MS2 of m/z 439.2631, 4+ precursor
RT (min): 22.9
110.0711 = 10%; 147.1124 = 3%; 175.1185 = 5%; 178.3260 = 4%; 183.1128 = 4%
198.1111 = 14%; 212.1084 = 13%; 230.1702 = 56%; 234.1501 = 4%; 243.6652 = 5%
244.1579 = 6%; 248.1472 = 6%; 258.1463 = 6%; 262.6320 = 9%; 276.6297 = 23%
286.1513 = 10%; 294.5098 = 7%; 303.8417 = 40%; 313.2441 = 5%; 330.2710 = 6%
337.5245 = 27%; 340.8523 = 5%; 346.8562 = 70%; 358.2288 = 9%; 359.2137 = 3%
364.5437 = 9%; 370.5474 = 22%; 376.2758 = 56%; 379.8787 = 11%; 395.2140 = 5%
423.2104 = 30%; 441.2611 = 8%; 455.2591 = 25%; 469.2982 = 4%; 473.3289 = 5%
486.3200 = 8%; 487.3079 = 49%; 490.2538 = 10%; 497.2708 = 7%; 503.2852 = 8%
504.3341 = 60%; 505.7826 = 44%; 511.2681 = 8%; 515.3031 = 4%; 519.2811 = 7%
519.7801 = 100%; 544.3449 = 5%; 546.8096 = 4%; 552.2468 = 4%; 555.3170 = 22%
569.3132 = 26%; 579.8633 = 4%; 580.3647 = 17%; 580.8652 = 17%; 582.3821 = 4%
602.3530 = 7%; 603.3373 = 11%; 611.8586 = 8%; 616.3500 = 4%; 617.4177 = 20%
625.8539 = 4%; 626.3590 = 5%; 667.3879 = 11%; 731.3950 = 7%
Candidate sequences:
1. REHEK[+229.1629]EVLQK[+229.1629], firm
PTMs: a TMT 6/10/11-plex tag on K5 and a TMT 6/10/11-plex tag on K10
Elemental formula: C71[13C]8H134N20[15N]2O22
Precursor error: -1.1 ppm
Explained intensity: 64%
Bond coverage: 8 of 9
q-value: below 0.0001
Species: Homo sapiens
Observed mass: 1753.023 Da
Ion assignments: 376.2758 [y1], 504.3341 [y2], 617.4177 [y3], 286.1513 [b2], 423.2104 [b3], 212.1084 [b3^2], 552.2468 [b4], 276.6297 [b4^2], 455.2591 [b5^2], 303.8417 [b5^3], 519.7801 [b6^2], 346.8562 [b6^3], 569.3132 [b7^2], 379.8787 [b7^3], 625.8539 [b8^2], 486.3200 [y2-18], 487.3079 [y2-17], 244.1579 [y2-17^2], 511.2681 [b6-17^2], 395.2140 [a3], 616.3500 [EK[+229.1629]E internal], 110.0711 [immonium H], 230.1702 [whole tag], 626.3590 [b8^2 isotope]

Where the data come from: The sample was taken from Homo sapiens. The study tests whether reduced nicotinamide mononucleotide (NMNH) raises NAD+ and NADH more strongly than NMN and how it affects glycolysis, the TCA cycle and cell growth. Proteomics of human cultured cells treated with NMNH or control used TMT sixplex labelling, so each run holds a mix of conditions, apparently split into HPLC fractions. Recorded for this sample: material: cultured cells. Peptides were produced with trypsin as the protease. Instrument = Orbitrap Fusion Lumos; fragmentation = HCD.